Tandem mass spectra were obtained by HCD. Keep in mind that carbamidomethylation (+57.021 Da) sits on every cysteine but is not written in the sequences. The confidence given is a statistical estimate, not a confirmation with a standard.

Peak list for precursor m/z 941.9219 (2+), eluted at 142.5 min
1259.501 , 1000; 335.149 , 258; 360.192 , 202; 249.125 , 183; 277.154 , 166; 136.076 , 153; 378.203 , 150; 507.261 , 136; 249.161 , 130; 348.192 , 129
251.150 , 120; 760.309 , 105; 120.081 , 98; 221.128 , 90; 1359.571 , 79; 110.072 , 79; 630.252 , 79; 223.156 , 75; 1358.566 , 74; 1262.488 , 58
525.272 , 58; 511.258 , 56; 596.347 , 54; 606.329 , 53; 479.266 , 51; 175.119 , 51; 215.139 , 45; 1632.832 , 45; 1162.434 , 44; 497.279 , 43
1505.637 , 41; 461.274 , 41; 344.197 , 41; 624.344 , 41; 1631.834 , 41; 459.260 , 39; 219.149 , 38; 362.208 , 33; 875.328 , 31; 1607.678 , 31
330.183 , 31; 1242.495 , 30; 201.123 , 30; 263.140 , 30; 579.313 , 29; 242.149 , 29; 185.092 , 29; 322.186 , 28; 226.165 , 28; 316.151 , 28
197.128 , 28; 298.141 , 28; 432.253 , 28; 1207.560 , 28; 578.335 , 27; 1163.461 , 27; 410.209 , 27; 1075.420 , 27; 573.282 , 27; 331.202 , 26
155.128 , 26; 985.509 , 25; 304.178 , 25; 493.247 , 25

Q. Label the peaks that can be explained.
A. 120.081 -> imm(F) | 136.076 -> imm(Y) | 175.119 -> y1 | 185.092 -> internal PS | 197.128 -> internal VP | 215.139 -> internal LT | 221.128 -> internal TF-CO | 249.125 -> internal TF | 249.161 -> a2 | 277.154 -> b2 | 330.183 -> internal TFV-H2O | 335.149 -> y2 | 344.197 -> internal FVP | 348.192 -> internal TFV | 360.192 -> b3-H2O | 362.208 -> internal LTF | 378.203 -> b3 | 461.274 -> internal LTFV | 497.279 -> a4 | 507.261 -> b4-H2O | 525.272 -> b4 | 596.347 -> a5 | 606.329 -> b5-H2O | 624.344 -> b5 | 630.252 -> y10++ | 760.309 -> y5 | 875.328 -> y6 | 1075.420 -> y8 | 1259.501 -> y10 | 1358.566 -> y11 | 1359.571 -> y11 iso1 | 1505.637 -> y12

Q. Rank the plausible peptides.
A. {"YLTFVPSAEDFYDCR": "confident"}

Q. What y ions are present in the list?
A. y1, y2, y5, y6, y8, y10, y11 and y12.